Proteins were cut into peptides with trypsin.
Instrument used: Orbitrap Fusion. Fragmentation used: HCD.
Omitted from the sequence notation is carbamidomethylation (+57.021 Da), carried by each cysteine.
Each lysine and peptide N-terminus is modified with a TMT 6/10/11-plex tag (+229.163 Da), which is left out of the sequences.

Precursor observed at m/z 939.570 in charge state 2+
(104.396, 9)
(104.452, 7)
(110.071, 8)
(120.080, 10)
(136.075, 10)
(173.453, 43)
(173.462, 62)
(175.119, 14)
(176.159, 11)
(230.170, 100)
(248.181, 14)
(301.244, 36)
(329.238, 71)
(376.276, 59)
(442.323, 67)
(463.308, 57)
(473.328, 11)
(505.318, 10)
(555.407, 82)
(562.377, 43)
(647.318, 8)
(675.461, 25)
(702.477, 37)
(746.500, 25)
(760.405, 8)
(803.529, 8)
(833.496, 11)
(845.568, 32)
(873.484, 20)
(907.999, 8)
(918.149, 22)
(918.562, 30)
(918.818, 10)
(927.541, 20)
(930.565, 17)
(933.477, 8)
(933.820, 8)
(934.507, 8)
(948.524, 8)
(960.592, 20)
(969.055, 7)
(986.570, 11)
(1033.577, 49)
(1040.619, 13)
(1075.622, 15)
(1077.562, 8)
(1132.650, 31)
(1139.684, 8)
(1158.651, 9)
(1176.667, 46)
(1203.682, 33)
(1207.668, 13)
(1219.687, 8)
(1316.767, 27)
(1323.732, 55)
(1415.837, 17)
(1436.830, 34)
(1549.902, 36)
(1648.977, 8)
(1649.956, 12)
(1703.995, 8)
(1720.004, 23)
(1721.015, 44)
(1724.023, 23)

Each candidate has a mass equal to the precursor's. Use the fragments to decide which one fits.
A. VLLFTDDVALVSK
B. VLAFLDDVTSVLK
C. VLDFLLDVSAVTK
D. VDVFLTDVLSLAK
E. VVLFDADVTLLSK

The answer is A, VLLFTDDVALVSK.

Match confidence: 99%
Peak assignments: y1 (376.276) | y2 (463.308) | y3 (562.377) | y4 (675.461) | y5 (746.500) | y6 (845.568) | y7 (960.592) | y8 (1075.622) | y9 (1176.667) | y10 (1323.732) | y11 (1436.830) | y12 (1549.902) | b1 (329.238) | b2 (442.323) | b3 (555.407) | b4 (702.477) | b5 (803.529) | b7 (1033.577) | b8 (1132.650) | b9 (1203.682) | b10 (1316.767) | b11 (1415.837) | y9-H2O (1158.651) | a1 (301.244) | prec-H2O(2+) (930.565) | immonium F (120.080) | tag ion (230.170)
Likely interfering peptide: AVELLGDIVQNCSLEDSQIEK (3+), giving y2 (505.318) | y5 (833.496) | b7 (927.541) | y6 (948.524) | b8 (1040.619) | y7 (1077.562) | b9 (1139.684)